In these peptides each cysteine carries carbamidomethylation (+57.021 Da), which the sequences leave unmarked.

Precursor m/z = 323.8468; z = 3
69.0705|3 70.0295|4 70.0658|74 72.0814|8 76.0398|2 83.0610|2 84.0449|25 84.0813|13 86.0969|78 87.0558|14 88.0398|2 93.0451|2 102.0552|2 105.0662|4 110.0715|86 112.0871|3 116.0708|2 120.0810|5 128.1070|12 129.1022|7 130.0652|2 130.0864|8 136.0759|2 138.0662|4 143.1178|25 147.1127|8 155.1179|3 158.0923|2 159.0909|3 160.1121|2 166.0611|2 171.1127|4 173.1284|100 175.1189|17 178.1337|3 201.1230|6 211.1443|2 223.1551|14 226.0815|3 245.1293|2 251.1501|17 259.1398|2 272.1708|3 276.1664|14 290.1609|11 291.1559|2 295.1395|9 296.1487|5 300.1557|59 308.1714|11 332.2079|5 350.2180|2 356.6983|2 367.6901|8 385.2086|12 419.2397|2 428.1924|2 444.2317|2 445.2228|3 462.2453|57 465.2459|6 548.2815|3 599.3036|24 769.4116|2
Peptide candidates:
#1 SIGLHWTR | 0.99
Modifications: none
Elemental formula: C44H68N14O11
Monoisotopic mass: 968.5192 Da
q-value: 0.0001
Neutral mass: 968.519 Da
Ion assignments:
86.10: immonium L/I
110.07: immonium H
112.09: immonium R-NH3
143.12: internal IG-CO
158.09: y1-NH3
159.09: immonium W
171.11: internal IG
173.13: a2
175.12: y1
201.12: b2
223.16: internal LH-CO
251.15: internal LH
259.14: y2-NH3
276.17: y2
300.16: y4^2
308.17: internal GLH
356.70: y5^2
385.21: y6^2
444.23: y3-H2O
445.22: y3-NH3
462.25: y3
599.30: y4
769.41: y6

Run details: Enzymatic digestion was performed using trypsin.